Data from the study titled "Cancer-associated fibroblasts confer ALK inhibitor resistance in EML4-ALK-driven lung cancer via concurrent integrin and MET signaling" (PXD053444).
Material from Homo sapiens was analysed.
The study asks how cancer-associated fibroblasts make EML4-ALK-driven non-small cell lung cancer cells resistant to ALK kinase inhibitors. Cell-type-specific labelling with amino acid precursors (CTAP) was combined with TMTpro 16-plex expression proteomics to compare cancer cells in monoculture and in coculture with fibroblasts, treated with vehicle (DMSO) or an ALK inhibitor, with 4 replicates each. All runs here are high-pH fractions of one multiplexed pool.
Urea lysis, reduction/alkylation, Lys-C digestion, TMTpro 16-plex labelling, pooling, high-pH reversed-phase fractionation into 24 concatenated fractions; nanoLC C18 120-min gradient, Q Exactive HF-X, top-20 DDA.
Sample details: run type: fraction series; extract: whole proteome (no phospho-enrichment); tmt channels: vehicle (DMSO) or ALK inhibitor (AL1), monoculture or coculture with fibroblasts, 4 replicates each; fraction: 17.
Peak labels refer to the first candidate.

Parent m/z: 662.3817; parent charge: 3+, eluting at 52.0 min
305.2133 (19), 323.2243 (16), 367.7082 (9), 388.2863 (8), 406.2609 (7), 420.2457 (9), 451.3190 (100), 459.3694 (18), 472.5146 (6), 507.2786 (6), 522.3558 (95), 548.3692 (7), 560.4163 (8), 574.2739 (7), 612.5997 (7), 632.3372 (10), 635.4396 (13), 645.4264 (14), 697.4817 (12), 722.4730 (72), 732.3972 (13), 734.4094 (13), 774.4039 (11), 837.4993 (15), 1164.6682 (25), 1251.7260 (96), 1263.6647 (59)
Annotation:
- y1 +K(+304.21), 451.3190
- y2 +A, 522.3558
- y3 +L, 635.4396
- y4 +S, 722.4730
- y5 +D, 837.4993
- y9, 1251.7260
- b1 +(+304.21)-T, 406.2609
- b4 +RGD, 734.4094
- b4^2, 367.7082
- b9, 1263.6647
- b9^2, 632.3372
- b11^2 +SL, 732.3972
- b5-NH3, 774.4039
- intact tag, 305.2133
What it could be:
1) (+304.21)-TRGDGPFLDSLAK(+304.21) [99%]
PTMs: a TMTpro tag on the N-terminus and a TMTpro tag on K13 | Elemental formula: C76[13C]14H147N19[15N]4O26 | Monoisotopic mass: 1984.1239 Da | Mass error: -0.3 ppm | Explained intensity: 79% | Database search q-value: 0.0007 | Protein match: Arpin (ARPIN, Q7Z6K5) | Location: 162-174 | Species: Homo sapiens | Precursor neutral mass: 1984.123 Da | Order not fixed by the main ion series: R2-D4, G5-L8